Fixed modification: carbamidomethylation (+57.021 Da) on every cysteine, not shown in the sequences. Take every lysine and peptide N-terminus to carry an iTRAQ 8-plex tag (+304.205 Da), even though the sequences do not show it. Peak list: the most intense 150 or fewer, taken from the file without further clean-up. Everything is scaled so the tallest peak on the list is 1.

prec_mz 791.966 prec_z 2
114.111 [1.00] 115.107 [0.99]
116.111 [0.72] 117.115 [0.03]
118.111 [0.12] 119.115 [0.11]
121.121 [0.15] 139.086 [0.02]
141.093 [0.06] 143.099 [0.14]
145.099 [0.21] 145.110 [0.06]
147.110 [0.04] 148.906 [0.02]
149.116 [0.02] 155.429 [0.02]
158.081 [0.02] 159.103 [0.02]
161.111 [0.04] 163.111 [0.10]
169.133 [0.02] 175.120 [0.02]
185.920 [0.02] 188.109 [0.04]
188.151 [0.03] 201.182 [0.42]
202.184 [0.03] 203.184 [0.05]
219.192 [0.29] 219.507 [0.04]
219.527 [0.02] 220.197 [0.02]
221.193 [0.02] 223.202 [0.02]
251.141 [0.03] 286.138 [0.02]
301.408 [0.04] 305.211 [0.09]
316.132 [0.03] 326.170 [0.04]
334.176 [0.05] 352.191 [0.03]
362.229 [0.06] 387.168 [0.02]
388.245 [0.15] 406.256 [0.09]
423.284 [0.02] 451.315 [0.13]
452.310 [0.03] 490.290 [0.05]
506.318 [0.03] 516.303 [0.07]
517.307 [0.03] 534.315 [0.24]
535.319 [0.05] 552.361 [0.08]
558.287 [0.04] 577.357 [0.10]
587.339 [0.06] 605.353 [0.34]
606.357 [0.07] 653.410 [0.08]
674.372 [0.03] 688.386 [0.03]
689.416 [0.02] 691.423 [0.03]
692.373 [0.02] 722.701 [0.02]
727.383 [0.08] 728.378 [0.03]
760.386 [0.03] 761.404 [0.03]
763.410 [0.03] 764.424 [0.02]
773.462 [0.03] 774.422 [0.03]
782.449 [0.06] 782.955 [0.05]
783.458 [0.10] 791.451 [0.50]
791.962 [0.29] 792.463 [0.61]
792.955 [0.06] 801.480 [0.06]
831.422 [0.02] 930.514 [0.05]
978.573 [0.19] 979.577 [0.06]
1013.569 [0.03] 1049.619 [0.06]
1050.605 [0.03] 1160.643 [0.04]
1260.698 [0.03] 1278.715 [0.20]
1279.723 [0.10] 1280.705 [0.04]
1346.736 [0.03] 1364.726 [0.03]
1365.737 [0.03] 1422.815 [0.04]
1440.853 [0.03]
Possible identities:
  TQAPVETTK (confidence 0.99)
Modified residues: only the fixed ones; Calculated monoisotopic mass: 1581.9187 Da; Observed mass: 1581.917 Da; Specificity: one end was not made by the enzyme
Assignments:
114.111	tag reporter
115.107	tag reporter
116.111	tag reporter
117.115	tag reporter
118.111	tag reporter
119.115	tag reporter
121.121	tag reporter
305.211	whole tag
326.170	PVE internal
406.256	b(1)
451.315	y(1)
506.318	a(2)
516.303	b(2)-H2O
517.307	b(2)-H2O M+1
534.315	b(2)
535.319	b(2) M+1
552.361	y(2)
577.357	a(3)
587.339	b(3)-H2O
605.353	b(3)
606.357	b(3) M+1
653.410	y(3)
782.449	y(4)
783.458	precursor-NH3 2+
791.962	precursor 2+
801.480	b(5)
930.514	b(6)
978.573	y(6)
979.577	y(6) M+1
1049.619	y(7)
1160.643	y(8)-NH3

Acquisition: The sample derives from Penaeus vannamei. Conditions of this sample: material: hepatopancreas; treatment: white spot syndrome virus infection; time: 12 h post infection. Proteolytic enzyme: trypsin. Acquisition instrument: Q Exactive HF.